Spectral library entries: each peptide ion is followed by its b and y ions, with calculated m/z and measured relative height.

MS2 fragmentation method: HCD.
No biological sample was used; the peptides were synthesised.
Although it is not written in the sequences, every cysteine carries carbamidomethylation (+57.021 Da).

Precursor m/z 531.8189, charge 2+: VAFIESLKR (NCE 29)
963.562|18 = y8,
892.525|59 = y7,
745.457|54 = y6,
632.373|79 = y5,
560.308|1 = b5,
503.330|26 = y4,
482.285|56 = y8 2+,
446.766|100 = y7 2+,
431.265|3 = b4,
416.298|4 = y3,
373.232|13 = y6 2+,
318.181|31 = b3,
316.690|3 = y5 2+,
303.214|4 = y2,
175.119|10 = y1,
171.113|32 = b2

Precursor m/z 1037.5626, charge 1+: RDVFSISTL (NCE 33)
906.468|30 = b8,
718.388|28 = b6,
605.304|32 = b5,
518.272|31 = b4,
371.204|25 = b3,
272.135|100 = b2

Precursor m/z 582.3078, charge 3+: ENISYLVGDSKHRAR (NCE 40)
1138.644|1 = y10,
1025.560|4 = y9,
926.492|7 = y8,
869.470|5 = y7,
808.437|3 = y14 2+,
754.443|9 = y6,
751.415|15 = y13 2+,
694.873|73 = y12 2+,
667.411|2 = y5,
651.357|41 = y11 2+,
569.826|55 = y10 2+,
539.316|7 = y4,
513.284|50 = y9 2+,
463.749|29 = y8 2+,
435.239|7 = y7 2+,
402.257|5 = y3,
377.725|100 = y6 2+,
357.177|4 = b3,
334.209|4 = y5 2+,
270.162|3 = y4 2+,
246.156|11 = y2,
244.093|53 = b2,
175.119|27 = y1